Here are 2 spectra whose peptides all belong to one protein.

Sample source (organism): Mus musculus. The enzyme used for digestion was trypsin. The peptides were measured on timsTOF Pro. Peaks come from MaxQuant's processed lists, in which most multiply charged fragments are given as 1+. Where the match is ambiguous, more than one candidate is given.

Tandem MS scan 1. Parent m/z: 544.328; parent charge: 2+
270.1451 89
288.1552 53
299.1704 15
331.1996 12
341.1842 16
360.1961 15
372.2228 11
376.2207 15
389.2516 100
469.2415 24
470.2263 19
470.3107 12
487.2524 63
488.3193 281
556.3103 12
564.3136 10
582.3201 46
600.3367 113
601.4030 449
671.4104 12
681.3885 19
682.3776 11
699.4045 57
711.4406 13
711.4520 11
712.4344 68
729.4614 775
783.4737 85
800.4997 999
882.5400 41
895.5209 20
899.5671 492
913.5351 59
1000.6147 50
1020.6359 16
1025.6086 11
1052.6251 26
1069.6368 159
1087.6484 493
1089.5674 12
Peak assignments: 800.4997 y6; 729.4614 y5; 1087.6484 parent; 899.5671 y7; 601.4030 y4; 488.3193 y3; 600.3367 b6; 389.2516 y2; 270.1451 b3-H2O; 783.4737 y6-NH3; 712.4344 y5-NH3; 487.2524 b5; 913.5351 b8; 699.4045 b7; 288.1552 b3; 1000.6147 y8; 582.3201 b6-H2O; 882.5400 y7-NH3; 469.2415 b5-H2O; 895.5209 b8-H2O; 470.2263 b5-NH3; 681.3885 b7-H2O; 341.1842 b4-H2O; 299.1704 internal VAQ; 671.4104 a7; 470.3107 y3-H2O; 372.2228 y2-NH3; 682.3776 b7-NH3
Shortlist:
1. STVAQLVK[hydroxyisobutyryl]R	probable

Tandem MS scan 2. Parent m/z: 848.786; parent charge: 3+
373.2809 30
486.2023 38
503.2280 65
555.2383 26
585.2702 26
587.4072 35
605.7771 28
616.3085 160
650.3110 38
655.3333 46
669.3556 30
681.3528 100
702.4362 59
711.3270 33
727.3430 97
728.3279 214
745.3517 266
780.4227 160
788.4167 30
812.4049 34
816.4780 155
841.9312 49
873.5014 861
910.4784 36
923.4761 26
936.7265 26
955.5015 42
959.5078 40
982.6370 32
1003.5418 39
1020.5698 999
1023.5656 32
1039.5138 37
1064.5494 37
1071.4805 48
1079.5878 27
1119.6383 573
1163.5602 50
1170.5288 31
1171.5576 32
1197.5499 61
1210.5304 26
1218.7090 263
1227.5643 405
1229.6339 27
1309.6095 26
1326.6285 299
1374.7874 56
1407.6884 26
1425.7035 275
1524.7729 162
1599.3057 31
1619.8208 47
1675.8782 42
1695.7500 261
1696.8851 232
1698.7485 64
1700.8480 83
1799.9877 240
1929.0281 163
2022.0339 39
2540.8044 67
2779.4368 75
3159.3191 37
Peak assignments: 1020.5698 y8; 873.5014 y7; 1119.6383 y9; 1227.5643 b12; 1326.6285 b13; 1425.7035 b14; 745.3517 b7; 1218.7090 y10; 1799.9877 y16; 728.3279 b7-NH3; 1929.0281 y17; 1524.7729 b15; 616.3085 b6; 816.4780 y6; 727.3430 b7-H2O; 503.2280 b5; 702.4362 y5; 1374.7874 y12; 1071.4805 b10; 1003.5418 y8-NH3; 486.2023 b5-NH3; 587.4072 y4; 1170.5288 b11; 373.2809 y3; 1309.6095 b13-NH3; 1210.5304 b12-NH3; 1407.6884 b14-H2O
Shortlist:
1. GMSLNLEPDNVGVVVFGNDK[hydroxyisobutyryl]LIK	probable

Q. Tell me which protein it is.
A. ATP synthase F(1) complex subunit alpha, mitochondrial (Atp5f1a, Q03265).

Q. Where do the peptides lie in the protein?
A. GMSLNLEPDNVGVVVFGNDKLIK (104-126), STVAQLVKR (254-262).

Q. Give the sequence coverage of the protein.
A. 32 of 553 residues, which is 6%.